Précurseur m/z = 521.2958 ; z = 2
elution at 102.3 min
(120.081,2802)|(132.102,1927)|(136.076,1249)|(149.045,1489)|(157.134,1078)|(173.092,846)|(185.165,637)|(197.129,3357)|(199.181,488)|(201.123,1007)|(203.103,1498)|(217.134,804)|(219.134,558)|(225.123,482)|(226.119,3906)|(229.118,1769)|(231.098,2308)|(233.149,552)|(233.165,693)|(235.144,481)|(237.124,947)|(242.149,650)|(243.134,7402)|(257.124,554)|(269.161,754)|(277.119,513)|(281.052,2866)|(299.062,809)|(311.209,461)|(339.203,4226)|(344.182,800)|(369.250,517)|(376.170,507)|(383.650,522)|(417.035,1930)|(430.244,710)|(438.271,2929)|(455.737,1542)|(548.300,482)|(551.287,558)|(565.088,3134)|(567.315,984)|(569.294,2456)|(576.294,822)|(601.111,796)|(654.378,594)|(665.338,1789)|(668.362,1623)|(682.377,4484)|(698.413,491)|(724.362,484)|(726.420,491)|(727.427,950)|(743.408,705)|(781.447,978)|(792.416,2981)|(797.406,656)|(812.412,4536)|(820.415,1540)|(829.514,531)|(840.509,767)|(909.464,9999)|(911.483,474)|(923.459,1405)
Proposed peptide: TEIPQIVEI
Confidence in the match: 99%
Chemical formula: C47H80N10O16; Calculated mass: 1040.5754 Da; Precursor error: +1.6 ppm; Bond coverage: 6 of 8; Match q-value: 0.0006; From protein: Suppressor of cytokine signaling 5 (SOCS5, O75159); Taxon: Homo sapiens; Neutral mass: 1040.577 Da
Interpreted peaks: {"y1": 132.102, "a2": 203.103, "b2": 231.098, "y2-H2O": 243.134, "internal IPQ": 339.203, "b3": 344.182, "internal PQIV": 438.271, "b5-H2O": 551.287, "internal PQIVE": 567.315, "b5": 569.294, "a6": 654.378, "b6": 682.377, "y6": 698.413, "b7": 781.447}

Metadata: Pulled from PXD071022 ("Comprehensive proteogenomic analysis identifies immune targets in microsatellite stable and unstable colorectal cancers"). The biological source of the sample is Homo sapiens. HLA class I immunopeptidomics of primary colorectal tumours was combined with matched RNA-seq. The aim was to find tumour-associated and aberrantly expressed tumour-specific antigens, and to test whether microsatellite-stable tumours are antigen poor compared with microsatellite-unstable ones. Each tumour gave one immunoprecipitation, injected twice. Conditions of this sample: material: primary tumor tissue (large intestine); clinical group: mucinous adenocarcinoma; extract: HLA class I peptides (W6/32 immunoprecipitation). Protease digestion: not performed. The peptides were measured on Orbitrap Ascend.